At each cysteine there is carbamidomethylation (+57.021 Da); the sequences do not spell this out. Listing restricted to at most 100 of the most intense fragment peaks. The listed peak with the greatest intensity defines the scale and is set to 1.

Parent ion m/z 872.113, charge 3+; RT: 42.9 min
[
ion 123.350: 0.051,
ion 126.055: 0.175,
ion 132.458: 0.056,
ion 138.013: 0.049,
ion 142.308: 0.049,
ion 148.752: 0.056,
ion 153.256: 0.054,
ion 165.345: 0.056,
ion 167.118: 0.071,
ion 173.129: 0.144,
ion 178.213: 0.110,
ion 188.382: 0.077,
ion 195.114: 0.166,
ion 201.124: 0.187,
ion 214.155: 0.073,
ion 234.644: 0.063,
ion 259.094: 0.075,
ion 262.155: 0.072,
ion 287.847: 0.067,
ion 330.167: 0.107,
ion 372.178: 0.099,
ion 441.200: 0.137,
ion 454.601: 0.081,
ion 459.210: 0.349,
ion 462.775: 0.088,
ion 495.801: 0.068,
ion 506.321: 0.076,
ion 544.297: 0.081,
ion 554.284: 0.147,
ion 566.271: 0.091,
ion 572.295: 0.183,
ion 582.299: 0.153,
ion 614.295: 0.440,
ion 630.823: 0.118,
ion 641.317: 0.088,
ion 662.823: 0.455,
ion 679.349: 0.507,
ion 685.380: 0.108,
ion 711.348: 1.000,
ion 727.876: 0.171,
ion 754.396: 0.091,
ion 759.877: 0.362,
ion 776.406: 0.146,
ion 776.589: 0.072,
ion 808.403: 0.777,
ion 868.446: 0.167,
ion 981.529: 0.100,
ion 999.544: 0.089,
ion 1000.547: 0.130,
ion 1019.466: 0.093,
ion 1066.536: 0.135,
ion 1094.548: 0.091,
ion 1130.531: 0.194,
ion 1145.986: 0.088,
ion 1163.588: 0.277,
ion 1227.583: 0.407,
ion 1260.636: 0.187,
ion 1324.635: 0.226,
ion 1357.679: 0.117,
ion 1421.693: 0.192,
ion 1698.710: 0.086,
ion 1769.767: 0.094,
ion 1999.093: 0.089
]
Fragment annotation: 1130.531 (y11), 1227.583 (y12), 614.295 (y12^2), 1324.635 (y13), 662.823 (y13^2), 1421.693 (y14), 711.348 (y14^2), 759.877 (y15^2), 808.403 (y16^2), 201.124 (b2), 330.167 (b3), 459.210 (b4), 572.295 (b5), 685.380 (b6), 999.544 (b9), 582.299 (y6-H2O), 1066.536 (y11-CH4SO), 1163.588 (y12-CH4SO), 1260.636 (y13-CH4SO), 630.823 (y13-CH4SO^2), 679.349 (y14-CH4SO^2), 727.876 (y15-CH4SO^2), 776.406 (y16-CH4SO^2), 441.200 (b4-H2O), 554.284 (b5-H2O), 868.446 (b8-H2O), 981.529 (b9-H2O), 173.129 (a2), 544.297 (a5), 167.118 (int. PP-CO), 195.114 (int. PP), 259.094 (int. EE), 372.178 (int. LEE)
Peptide: SLEEILNSIPPPPPPAM(ox)TNEAGAPR (good, 90%)
Elemental formula: C114H184N30O38S
Monoisotopic mass: 2613.3109 Da
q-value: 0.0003
Species: Homo sapiens
Stretches of unproven order: S1-L2, N7-I9, P15-R25

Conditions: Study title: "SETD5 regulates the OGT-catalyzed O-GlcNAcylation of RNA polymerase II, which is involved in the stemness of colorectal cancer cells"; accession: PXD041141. Taxonomy: Homo sapiens. Experimental condition: strain: HEK293T; material: cells, anti-FLAG immunoprecipitate (SETD5 gel band); genotype: Flag-SETD5 and OGT overexpression; treatment: Thiamet-G (OGA inhibitor); extract: anti-FLAG immunoprecipitation, in-gel tryptic digest. Digestion protease: trypsin. Instrument: Orbitrap Fusion Lumos; fragmentation: HCD.